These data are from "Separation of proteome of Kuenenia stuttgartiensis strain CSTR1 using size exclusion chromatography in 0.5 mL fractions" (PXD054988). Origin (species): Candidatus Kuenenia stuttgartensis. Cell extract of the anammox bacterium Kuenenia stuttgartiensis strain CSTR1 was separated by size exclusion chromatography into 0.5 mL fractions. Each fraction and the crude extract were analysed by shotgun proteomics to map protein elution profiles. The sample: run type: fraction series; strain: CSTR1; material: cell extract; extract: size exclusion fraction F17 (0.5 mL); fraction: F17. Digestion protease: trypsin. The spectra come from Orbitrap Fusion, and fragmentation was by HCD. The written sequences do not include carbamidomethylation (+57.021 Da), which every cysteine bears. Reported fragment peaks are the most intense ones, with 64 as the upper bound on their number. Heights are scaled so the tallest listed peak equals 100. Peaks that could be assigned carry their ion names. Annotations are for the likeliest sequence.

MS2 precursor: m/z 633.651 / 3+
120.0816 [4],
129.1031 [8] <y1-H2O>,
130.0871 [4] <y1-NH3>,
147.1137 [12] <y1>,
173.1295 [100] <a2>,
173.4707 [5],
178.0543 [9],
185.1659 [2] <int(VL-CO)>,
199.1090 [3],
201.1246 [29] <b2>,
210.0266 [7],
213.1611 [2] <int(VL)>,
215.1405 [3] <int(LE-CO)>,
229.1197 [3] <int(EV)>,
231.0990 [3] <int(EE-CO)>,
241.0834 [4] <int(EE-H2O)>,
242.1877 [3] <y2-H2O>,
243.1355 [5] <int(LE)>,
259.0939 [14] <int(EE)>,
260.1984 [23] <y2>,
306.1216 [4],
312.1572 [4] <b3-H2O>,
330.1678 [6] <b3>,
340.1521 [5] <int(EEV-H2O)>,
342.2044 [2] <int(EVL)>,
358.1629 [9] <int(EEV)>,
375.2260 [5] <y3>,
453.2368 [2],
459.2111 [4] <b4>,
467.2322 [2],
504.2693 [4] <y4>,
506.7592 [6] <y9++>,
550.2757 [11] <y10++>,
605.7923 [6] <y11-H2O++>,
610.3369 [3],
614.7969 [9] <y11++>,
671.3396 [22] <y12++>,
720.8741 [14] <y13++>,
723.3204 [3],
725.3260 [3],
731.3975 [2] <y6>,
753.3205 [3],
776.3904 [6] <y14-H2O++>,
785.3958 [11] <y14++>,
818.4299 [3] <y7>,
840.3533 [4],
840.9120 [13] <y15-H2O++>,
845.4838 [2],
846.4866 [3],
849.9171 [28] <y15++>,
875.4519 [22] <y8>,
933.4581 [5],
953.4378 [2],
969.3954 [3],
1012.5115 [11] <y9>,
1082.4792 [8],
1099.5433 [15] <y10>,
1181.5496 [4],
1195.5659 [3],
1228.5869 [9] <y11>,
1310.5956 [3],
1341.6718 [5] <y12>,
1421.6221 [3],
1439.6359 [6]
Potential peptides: {"SLEEVLESHGSNIEDLK": "very strong"}
Mods: none
Formula: C80H131N21O32
Calculated monoisotopic mass: 1897.9269 Da
Share of listed intensity explained: 83%
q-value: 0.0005